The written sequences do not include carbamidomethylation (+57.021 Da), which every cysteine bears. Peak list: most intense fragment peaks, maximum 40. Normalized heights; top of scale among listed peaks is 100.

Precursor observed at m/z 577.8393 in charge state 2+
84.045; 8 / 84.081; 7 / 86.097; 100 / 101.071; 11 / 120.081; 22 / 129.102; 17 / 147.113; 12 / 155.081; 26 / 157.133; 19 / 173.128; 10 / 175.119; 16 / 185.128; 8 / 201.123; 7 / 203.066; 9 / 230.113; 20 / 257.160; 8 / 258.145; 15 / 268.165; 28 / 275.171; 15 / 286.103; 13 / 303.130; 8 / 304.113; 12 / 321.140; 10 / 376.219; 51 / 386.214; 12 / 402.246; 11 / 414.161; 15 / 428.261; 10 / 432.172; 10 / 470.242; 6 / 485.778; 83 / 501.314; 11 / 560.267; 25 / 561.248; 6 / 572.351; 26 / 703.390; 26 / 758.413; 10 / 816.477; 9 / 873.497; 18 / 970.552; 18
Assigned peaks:
m/z 175.119: y1 +R
m/z 402.246: y3 +VQ
m/z 501.314: y4 +V
m/z 572.351: y5 +A
m/z 703.390: y6 +M
m/z 816.477: y7 +L
m/z 873.497: y8 +G
m/z 970.552: y9 +P
m/z 485.778: y9^2
m/z 185.128: b2 +AL
m/z 157.133: a2
m/z 155.081: int. PG
m/z 268.165: int. LPG
m/z 470.242: int. PGLMA
m/z 84.045: Q-NH3 immonium
m/z 86.097: L/I immonium
m/z 101.071: Q immonium
Sequences that fit:
#1 ALPGLMAVVQR (prob. 0.99)
Calculated mass: 1153.6641 Da
Precursor mass error: -0.1 ppm
Explained intensity: 57%
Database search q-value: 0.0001
Observed mass: 1153.664 Da

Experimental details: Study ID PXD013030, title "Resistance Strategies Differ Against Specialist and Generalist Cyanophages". Experimental condition: organism: Synechococcus; treatment: uninfected. Digestion: trypsin. The peptide ions were fragmented by HCD; the mass spectrometer was Q Exactive.